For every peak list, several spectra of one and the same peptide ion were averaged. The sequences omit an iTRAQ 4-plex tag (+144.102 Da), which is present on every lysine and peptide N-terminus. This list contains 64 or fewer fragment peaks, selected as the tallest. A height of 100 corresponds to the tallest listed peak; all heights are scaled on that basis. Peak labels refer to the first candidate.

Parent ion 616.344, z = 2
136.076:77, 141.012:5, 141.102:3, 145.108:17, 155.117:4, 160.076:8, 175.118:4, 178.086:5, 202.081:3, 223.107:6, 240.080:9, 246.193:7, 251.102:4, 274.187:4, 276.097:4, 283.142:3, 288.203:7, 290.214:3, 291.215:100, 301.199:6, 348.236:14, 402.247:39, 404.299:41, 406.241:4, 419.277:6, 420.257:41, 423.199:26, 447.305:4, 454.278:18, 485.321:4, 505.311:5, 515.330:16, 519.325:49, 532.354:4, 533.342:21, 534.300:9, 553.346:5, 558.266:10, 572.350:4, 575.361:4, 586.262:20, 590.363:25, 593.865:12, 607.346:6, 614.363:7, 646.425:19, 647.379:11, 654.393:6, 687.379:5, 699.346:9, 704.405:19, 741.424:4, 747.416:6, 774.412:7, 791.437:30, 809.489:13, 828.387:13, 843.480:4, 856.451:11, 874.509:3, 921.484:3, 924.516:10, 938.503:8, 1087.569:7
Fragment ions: {"136.076": "immonium Y", "145.108": "tag ion", "274.187": "y_1-NH3", "291.215": "y_1", "404.299": "y_2", "423.199": "b_2", "515.330": "y_3-H2O", "533.342": "y_3", "558.266": "a_3", "586.262": "b_3", "646.425": "y_4", "699.346": "b_4", "809.489": "y_5", "828.387": "b_5", "924.516": "y_6"}
Leading candidate: YDYIEIK
Estimated probability: 99%
Chemical formula: C53[13C]6H90N10[15N]2O16
Calculated mass: 1230.6740 Da
Backbone bonds with an ion: 6 of 6
Protein match: Protein PFC0760c (PFC0760c, O77384)
Protein positions: 1852-1858
Stretches of unproven order: none

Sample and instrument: In terms of species, the sample is from Plasmodium falciparum. Peptide fragmentation: HCD.